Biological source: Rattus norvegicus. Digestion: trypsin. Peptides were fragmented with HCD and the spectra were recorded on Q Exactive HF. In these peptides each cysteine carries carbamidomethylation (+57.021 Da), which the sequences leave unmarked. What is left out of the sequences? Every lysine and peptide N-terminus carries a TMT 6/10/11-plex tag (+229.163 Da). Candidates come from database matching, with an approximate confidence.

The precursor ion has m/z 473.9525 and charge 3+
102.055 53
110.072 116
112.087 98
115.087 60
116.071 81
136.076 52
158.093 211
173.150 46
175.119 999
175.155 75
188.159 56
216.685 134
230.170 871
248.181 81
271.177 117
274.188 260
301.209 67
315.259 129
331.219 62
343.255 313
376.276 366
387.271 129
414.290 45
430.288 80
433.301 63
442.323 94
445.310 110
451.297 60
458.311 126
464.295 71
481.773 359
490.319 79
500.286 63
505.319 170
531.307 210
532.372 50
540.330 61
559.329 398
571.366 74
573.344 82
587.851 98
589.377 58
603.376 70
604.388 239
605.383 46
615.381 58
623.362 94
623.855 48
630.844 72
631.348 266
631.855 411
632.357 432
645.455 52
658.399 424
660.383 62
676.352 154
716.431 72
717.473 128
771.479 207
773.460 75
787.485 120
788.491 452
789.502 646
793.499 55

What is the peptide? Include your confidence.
{"KMEDVIAR": "near certain, 99%"}

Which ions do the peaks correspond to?
imm. E = 102.055, imm. R-NH3 = 112.087, y1-NH3 = 158.093, y1 = 175.119, intact tag = 230.170, y4 = 458.311, b4++ = 481.773, b5++ = 531.307, y5 = 573.344, b6++ = 587.851, b7++ = 623.362

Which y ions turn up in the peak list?
y1, y4 and y5.

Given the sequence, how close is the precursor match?
The m/z calculates to 473.9513, so the error is +2.5 ppm.

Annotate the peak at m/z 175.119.
Ion y1 is the peak at m/z 175.119: the last residue (R), charge 1+.

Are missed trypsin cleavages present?
n = 1; after K1.